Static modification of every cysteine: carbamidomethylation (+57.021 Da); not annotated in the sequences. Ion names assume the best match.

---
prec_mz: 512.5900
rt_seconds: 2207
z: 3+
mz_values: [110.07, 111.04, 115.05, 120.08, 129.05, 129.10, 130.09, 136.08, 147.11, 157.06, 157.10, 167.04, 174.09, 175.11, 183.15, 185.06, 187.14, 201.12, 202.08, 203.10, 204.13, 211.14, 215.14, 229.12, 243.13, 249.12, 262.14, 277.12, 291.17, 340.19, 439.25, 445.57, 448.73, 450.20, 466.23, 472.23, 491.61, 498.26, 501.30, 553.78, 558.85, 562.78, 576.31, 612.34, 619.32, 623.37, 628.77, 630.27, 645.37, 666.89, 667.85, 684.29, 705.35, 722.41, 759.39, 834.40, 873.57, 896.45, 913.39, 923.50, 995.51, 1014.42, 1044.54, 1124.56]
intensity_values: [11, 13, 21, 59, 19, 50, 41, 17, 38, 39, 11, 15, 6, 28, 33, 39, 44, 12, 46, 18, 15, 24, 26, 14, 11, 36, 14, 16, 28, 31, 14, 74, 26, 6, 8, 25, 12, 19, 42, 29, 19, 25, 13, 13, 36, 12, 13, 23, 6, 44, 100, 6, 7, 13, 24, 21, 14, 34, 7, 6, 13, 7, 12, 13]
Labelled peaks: y1 at 147.11; y2 at 204.13; y3 at 291.17; y5 at 501.30; y7 at 759.39; y8 at 896.45; y8++ at 448.73; y9 at 995.51; y9++ at 498.26; y10 at 1124.56; y10++ at 562.78; y11++ at 619.32; y12++ at 667.85; y12+++ at 445.57; b2 at 202.08; y1-H2O at 129.10; y1-NH3 at 130.09; y6-H2O at 612.34; y10-H2O++ at 553.78; b2-NH3 at 185.06; a2 at 174.09; int(PLE) at 340.19; int(PLEV) at 439.25; int(PLEVH) at 576.31; int(PLEVHE) at 705.35; Imm-H at 110.07
Call: SNPLEVHEEPLSGK
Posterior probability: 0.90
Modifications: none
Elemental formula: C66H106N18O24
Calculated monoisotopic mass: 1534.7627 Da
From protein: Raftlin (RFTN1, Q14699)
Protein positions: 263-276
Order not shown by the fragments: S1-N2, P10-L11

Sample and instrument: The sample originates from Homo sapiens. These are HCD spectra.